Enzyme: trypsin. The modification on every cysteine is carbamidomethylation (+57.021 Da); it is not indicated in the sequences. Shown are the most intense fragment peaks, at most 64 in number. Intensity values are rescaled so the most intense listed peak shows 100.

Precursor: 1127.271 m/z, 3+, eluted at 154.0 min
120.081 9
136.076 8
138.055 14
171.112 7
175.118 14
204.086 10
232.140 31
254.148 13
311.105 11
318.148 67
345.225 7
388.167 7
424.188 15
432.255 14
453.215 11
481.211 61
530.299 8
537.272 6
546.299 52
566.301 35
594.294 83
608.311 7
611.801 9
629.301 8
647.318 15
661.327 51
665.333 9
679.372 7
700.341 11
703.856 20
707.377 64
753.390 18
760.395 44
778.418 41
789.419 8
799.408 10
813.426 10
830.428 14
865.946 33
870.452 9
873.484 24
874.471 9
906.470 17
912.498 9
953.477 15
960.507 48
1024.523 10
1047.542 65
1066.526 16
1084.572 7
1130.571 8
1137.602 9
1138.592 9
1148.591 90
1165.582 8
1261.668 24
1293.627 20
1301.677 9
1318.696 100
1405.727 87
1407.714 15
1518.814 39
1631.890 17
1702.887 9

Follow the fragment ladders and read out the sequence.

A neutral mass of 3378.791 Da follows from the precursor at m/z 1127.271 with charge 3+.

y series, read from the C-terminus, starting from water plus a proton (19.018):
y1 175.118: +156.100 = R
y2 232.140: +57.022 = G
y3 345.225: +113.085 = L/I
y4 432.255: +87.030 = S
y5 546.299: +114.044 = N
y6 661.327: +115.028 = D
y7 760.395: +99.068 = V
y8 873.484: +113.089 = L/I
y9 960.507: +87.023 = S
y10 1047.542: +87.035 = S
y11 1148.591: +101.049 = T
y12 1261.668: +113.077 = L/I
y13 1318.696: +57.028 = G
y14 1405.727: +87.031 = S
y15 1518.814: +113.087 = L/I
y16 1631.890: +113.076 = L/I
How far from the last y ion to MH+? 1747.91 = a gap (residues unknown)

b ladder as read from the N-terminus, with a proton (1.007) as the base:
b2 171.112: +170.105 = possibly A + V, or G + L/I
b3 318.148: +147.036 = M(+15.99)
b4 481.211: +163.063 = Y
b5 594.294: +113.083 = L/I
b6 707.377: +113.083 = L/I
b7 778.418: +71.041 = A
b8 906.470: +128.052 = Q
b10 1165.582: +259.112 = possibly C(+57.02) + V, or M + Q
b? 1293.627: +128.045 = possibly Q, or A + G

From b 1293.627, y 1631.890 and the neutral mass: 455.29 = a gap (residues unknown)

These singly charged ions give only part of the sequence: [170.105]M(+15.99)YLLAQ[259.112][128.045][455.29]LLSGLTSSLVDNSLGR. Leu and Ile weigh the same, so both are written L.

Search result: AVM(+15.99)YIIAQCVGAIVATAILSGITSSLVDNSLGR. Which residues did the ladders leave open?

AV accounts for the 170.105 gap (calc. 170.106).
C(+57.02)V accounts for the 259.112 gap (calc. 259.099).
GA accounts for the 128.045 gap (calc. 128.059).
IVATA accounts for the 455.29 gap (calc. 455.274).
Calculated mass 3378.789 Da; observed 3378.791 Da.

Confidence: 99%
Explained peaks:
m/z 136.076: Y immonium
m/z 171.112: b2
m/z 175.118: y1
m/z 232.140: y2
m/z 254.148: b3-CH4SO
m/z 311.105: int(M(+15.99)Y)
m/z 318.148: b3
m/z 345.225: y3
m/z 388.167: int(QCV)
m/z 424.188: int(M(+15.99)YI)
m/z 432.255: y4
m/z 453.215: a4
m/z 481.211: b4
m/z 530.299: b5-CH4SO
m/z 537.272: int(M(+15.99)YII)
m/z 546.299: y5
m/z 566.301: a5
m/z 594.294: b5
m/z 661.327: y6
m/z 707.377: b6
m/z 760.395: y7
m/z 778.418: b7
m/z 873.484: y8
m/z 906.470: b8
m/z 960.507: y9
m/z 1047.542: y10
m/z 1130.571: y11-H2O
m/z 1148.591: y11
m/z 1165.582: b10
m/z 1261.668: y12
m/z 1293.627: b12
m/z 1318.696: y13
m/z 1405.727: y14
m/z 1518.814: y15
m/z 1631.890: y16